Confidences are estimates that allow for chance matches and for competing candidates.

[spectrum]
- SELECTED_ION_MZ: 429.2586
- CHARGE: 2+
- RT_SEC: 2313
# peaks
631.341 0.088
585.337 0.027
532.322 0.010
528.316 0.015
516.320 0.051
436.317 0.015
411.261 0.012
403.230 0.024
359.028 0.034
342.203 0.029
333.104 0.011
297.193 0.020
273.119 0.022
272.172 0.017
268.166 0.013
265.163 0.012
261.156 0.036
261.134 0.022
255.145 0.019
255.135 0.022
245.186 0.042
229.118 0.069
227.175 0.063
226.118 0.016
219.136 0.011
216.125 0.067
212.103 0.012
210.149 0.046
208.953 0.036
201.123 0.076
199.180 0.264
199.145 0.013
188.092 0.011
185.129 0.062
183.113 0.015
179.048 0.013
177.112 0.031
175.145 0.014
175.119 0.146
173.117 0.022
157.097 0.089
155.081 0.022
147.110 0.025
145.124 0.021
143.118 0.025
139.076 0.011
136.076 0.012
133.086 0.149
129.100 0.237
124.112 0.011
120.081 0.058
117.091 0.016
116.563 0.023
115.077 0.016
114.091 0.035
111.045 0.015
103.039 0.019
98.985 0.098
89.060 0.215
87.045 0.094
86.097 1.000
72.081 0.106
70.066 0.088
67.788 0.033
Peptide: LLDLIDR [0.85] or other [0.15]
Molecular formula: C38H68N10O12
Theoretical neutral mass: 856.5018 Da
Bonds covered: 4 of 6
Precursor neutral mass: 856.503 Da
Stretches of unproven order: I5-D6
Identified fragments: 86.097 L/I immonium; 175.119 y1; 199.180 a2; 201.123 LD-CO internal; 227.175 b2; 229.118 LD internal; 273.119 y2-NH3; 342.203 b3; 403.230 y3; 516.320 y4; 631.341 y5

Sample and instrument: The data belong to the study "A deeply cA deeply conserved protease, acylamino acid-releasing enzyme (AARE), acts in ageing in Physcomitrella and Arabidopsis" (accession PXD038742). Sample conditions: organism: Physcomitrella patens. Protein cleavage by trypsin. Run on Q Exactive.